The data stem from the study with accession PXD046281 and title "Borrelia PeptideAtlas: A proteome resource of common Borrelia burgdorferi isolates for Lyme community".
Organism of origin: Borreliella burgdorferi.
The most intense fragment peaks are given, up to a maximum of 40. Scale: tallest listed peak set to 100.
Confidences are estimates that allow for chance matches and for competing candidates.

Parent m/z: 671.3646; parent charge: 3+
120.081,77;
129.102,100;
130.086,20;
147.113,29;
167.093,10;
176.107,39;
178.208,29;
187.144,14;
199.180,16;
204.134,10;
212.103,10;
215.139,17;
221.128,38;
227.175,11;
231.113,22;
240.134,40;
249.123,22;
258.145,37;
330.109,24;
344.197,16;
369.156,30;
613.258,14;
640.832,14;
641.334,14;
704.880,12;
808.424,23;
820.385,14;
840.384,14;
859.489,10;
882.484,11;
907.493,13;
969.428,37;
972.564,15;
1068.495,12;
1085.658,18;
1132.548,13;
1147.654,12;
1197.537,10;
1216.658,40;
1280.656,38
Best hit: none found
Neutral mass: 2011.072 Da